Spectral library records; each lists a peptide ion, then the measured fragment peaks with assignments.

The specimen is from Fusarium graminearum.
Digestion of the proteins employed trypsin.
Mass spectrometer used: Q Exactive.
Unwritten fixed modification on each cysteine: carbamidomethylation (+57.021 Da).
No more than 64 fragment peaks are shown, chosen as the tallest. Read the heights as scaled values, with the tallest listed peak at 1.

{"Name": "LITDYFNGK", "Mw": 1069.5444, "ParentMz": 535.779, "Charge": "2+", "mzs": [844.385, 827.354, 743.335, 703.417, 698.347, 628.312, 574.351, 542.300, 465.247, 448.220, 415.037, 380.147, 359.028, 352.212, 318.178, 301.151, 299.062, 283.143, 281.052, 264.614, 251.102, 245.077, 240.640, 239.095, 233.094, 229.119, 227.176, 221.085, 218.149, 217.083, 215.102, 213.160, 210.026, 204.135, 201.124, 199.181, 185.165, 185.092, 178.052, 175.119, 169.134, 167.055, 159.198, 155.528, 149.045, 147.113, 136.076, 130.086, 129.103, 120.081, 110.072, 104.054, 102.055, 101.071, 91.055, 88.040, 86.097, 84.082, 84.045, 78.915], "intensities": [0.249, 0.039, 0.033, 0.040, 0.023, 0.095, 0.025, 0.019, 0.084, 0.027, 0.076, 0.073, 0.036, 0.031, 0.112, 0.059, 0.245, 0.026, 0.070, 0.018, 0.024, 0.034, 0.020, 0.021, 0.021, 0.029, 0.113, 0.022, 0.021, 0.036, 0.020, 0.023, 0.024, 0.030, 0.072, 0.517, 0.048, 0.038, 0.020, 0.020, 0.029, 0.021, 0.016, 0.021, 0.087, 0.080, 0.301, 0.044, 0.101, 0.121, 0.051, 0.030, 0.026, 0.022, 0.021, 0.016, 1.000, 0.090, 0.044, 0.014], "annotation": ["y(7)", "y(7)-NH3", "y(6)", "", "", "y(5)", "", "", "y(4)", "y(4)-NH3", "", "internal TDY", "", "", "y(3)", "y(3)-NH3", "", "", "", "", "", "", "", "", "", "", "b(2)", "", "", "internal TD", "", "", "", "y(2)", "", "a(2)", "", "", "", "", "", "", "", "", "", "y(1)", "immonium Y", "y(1)-NH3", "y(1)-H2O", "immonium F", "", "", "", "", "", "immonium D", "immonium L/I", "immonium K-NH3", "", ""]}
Posterior probability: 0.99

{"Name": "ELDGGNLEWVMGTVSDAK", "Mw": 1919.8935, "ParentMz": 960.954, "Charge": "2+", "mzs": [1888.271, 1678.771, 1335.662, 1222.572, 1204.580, 1093.541, 1044.226, 907.457, 889.463, 811.353, 808.391, 681.321, 677.350, 659.344, 620.337, 586.251, 569.225, 551.211, 541.225, 523.217, 519.280, 472.205, 467.642, 457.206, 454.197, 420.210, 408.189, 397.177, 356.503, 344.121, 340.151, 333.177, 327.164, 303.022, 279.835, 225.124, 218.151, 215.139, 210.025, 197.129, 192.786, 178.053, 175.119, 169.942, 159.092, 149.293, 147.114, 140.385, 136.076], "intensities": [0.132, 0.171, 0.247, 0.724, 0.154, 0.943, 0.135, 0.772, 0.141, 0.114, 1.000, 0.272, 0.824, 0.111, 0.127, 0.151, 0.327, 0.135, 0.165, 0.135, 0.277, 0.115, 0.093, 0.182, 0.163, 0.553, 0.161, 0.170, 0.090, 0.230, 0.273, 0.128, 0.097, 0.087, 0.077, 0.188, 0.179, 0.460, 0.117, 0.136, 0.078, 0.103, 0.078, 0.076, 0.124, 0.076, 0.095, 0.073, 0.069], "annotation": ["", "y(16)", "y(12)", "y(11)", "y(11)-H2O", "y(10)", "", "y(9)", "", "b(8)-NH3", "y(8)", "b(7)-H2O", "y(7)", "y(7)-H2O", "", "b(6)", "b(6)-NH3", "", "", "", "y(5)", "b(5)", "", "", "b(5)-H2O", "y(4)", "", "b(4)-H2O", "", "internal DGGN", "b(3)-H2O", "y(3)", "", "", "", "b(2)-H2O", "y(2)", "a(2)", "", "", "", "", "", "", "immonium W", "", "y(1)", "", ""]}
Posterior probability: 0.99

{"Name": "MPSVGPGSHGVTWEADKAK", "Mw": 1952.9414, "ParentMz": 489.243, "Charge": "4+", "mzs": [1194.518, 1104.565, 1008.454, 964.485, 948.475, 879.414, 865.411, 863.432, 861.415, 847.436, 835.442, 818.415, 770.384, 761.374, 741.876, 718.340, 707.349, 693.340, 690.321, 682.843, 675.328, 667.391, 661.356, 643.342, 636.309, 621.317, 618.322, 592.287, 590.305, 579.291, 545.262, 535.261, 532.311, 515.248, 494.917, 479.744, 461.273, 457.254, 454.208, 438.219, 436.195, 424.224, 388.689, 386.203, 382.726, 346.245, 316.133, 303.178, 266.151, 244.130, 240.135, 229.119, 226.119, 218.151, 201.124, 201.106, 185.093, 181.097, 175.119, 167.082, 159.113, 159.092, 157.098, 147.113], "intensities": [0.129, 0.291, 0.133, 0.530, 0.247, 0.195, 0.154, 0.262, 0.134, 0.198, 0.370, 0.168, 0.932, 0.182, 0.318, 0.269, 0.622, 0.289, 0.180, 0.164, 0.169, 0.227, 0.465, 0.267, 0.132, 0.166, 0.352, 0.219, 0.131, 0.494, 0.178, 0.139, 1.000, 0.130, 0.128, 0.245, 0.379, 0.135, 0.131, 0.150, 0.210, 0.172, 0.408, 0.205, 0.260, 0.482, 0.167, 0.247, 0.267, 0.242, 0.240, 0.317, 0.230, 0.364, 0.702, 0.173, 0.328, 0.167, 0.129, 0.208, 0.637, 0.898, 0.285, 0.162], "annotation": ["", "y(10)", "", "", "y(8)", "", "", "y(17)++", "", "y(7)", "", "", "y(15)++", "y(15)-H2O++", "y(14)++", "", "", "y(13)++", "", "", "", "", "y(6)", "y(6)-H2O", "", "y(11)++", "", "", "", "", "b(12)-H2O++", "internal PGSHGV", "y(5)", "", "y(14)+++", "", "y(4)", "", "b(10)++", "", "internal PGSHG", "y(7)++", "", "internal ADKA", "", "y(3)", "b(3)", "", "", "internal DK", "", "", "", "y(2)", "y(2)-NH3", "a(2)", "internal PS", "", "", "internal PS-H2O", "", "immonium W", "internal VG", "y(1)"]}
Posterior probability: 0.99

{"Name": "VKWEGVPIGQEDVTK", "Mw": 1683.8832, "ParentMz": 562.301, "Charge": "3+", "mzs": [986.518, 889.466, 796.435, 776.380, 759.356, 758.371, 719.358, 702.332, 699.385, 697.366, 682.362, 681.369, 671.386, 640.288, 630.280, 628.415, 628.310, 610.294, 600.316, 591.300, 582.304, 572.320, 529.233, 515.331, 513.303, 501.239, 493.763, 472.220, 462.259, 444.224, 430.158, 427.187, 414.242, 413.131, 402.247, 398.722, 396.227, 384.724, 375.720, 373.150, 356.122, 355.163, 347.230, 336.198, 316.128, 313.188, 285.193, 268.166, 248.161, 240.135, 230.150, 228.172, 211.145, 201.124, 187.145, 186.088, 183.150, 175.120, 169.061, 159.092, 147.113, 130.086, 130.065, 129.103], "intensities": [0.193, 0.255, 0.052, 1.000, 0.070, 0.036, 0.056, 0.072, 0.454, 0.074, 0.042, 0.098, 0.083, 0.060, 0.032, 0.040, 0.172, 0.050, 0.245, 0.160, 0.048, 0.045, 0.111, 0.098, 0.036, 0.062, 0.239, 0.121, 0.115, 0.109, 0.090, 0.048, 0.042, 0.035, 0.034, 0.044, 0.035, 0.097, 0.026, 0.107, 0.029, 0.027, 0.081, 0.090, 0.092, 0.037, 0.026, 0.041, 0.146, 0.024, 0.028, 0.042, 0.090, 0.026, 0.035, 0.086, 0.386, 0.026, 0.033, 0.081, 0.084, 0.042, 0.037, 0.239], "annotation": ["y(9)", "y(8)", "b(7)", "y(7)", "y(7)-NH3", "y(7)-H2O", "y(6)", "y(6)-NH3", "b(6)", "", "b(6)-NH3", "b(6)-H2O", "a(6)", "", "", "", "", "", "b(5)", "y(5)", "b(5)-H2O", "a(5)", "", "", "", "", "y(9)++", "internal WEGV", "y(4)", "internal KWE", "internal GQED", "", "", "", "", "b(7)++", "internal PIGQ", "", "", "internal WEG", "", "", "y(3)", "", "internal WE", "", "", "internal PIG", "y(2)", "", "y(2)-H2O", "b(2)", "b(2)-NH3", "internal VT", "", "internal GQ", "", "", "", "immonium W", "y(1)", "y(1)-NH3", "", "y(1)-H2O"]}
Posterior probability: 0.99

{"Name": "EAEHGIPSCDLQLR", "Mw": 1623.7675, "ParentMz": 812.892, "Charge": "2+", "mzs": [1295.660, 1158.598, 1101.575, 988.491, 971.465, 970.483, 891.441, 803.888, 712.851, 701.292, 695.331, 648.332, 637.296, 619.286, 609.302, 591.290, 579.310, 529.347, 524.211, 508.251, 506.201, 496.217, 494.748, 467.189, 460.146, 449.179, 439.195, 437.214, 423.164, 421.183, 395.166, 366.140, 324.131, 308.172, 290.162, 288.202, 271.176, 267.110, 249.099, 221.102, 210.024, 201.086, 195.089, 183.076, 175.120, 173.091, 129.101], "intensities": [0.027, 0.277, 0.070, 1.000, 0.037, 0.019, 0.025, 0.090, 0.011, 0.017, 0.015, 0.100, 0.184, 0.077, 0.098, 0.062, 0.011, 0.114, 0.249, 0.015, 0.151, 0.029, 0.013, 0.046, 0.012, 0.073, 0.045, 0.013, 0.024, 0.043, 0.013, 0.010, 0.034, 0.055, 0.021, 0.012, 0.011, 0.031, 0.020, 0.012, 0.014, 0.013, 0.046, 0.011, 0.047, 0.012, 0.017], "annotation": ["y(11)", "y(10)", "y(9)", "y(8)", "y(8)-NH3", "y(8)-H2O", "y(7)", "p-H2O++", "y(12)++", "internal PSCDLQ", "", "y(11)++", "b(6)", "b(6)-H2O", "a(6)", "", "", "y(4)", "b(5)", "", "b(5)-H2O", "a(5)", "y(8)++", "b(4)", "", "b(4)-H2O", "a(4)", "y(7)-H2O++", "", "", "internal AEHG", "", "internal EHG", "internal HGI", "", "y(2)", "y(2)-NH3", "internal EH", "internal EH-H2O", "", "", "b(2)", "internal HG", "b(2)-H2O", "y(1)", "a(2)", ""]}
Posterior probability: 0.99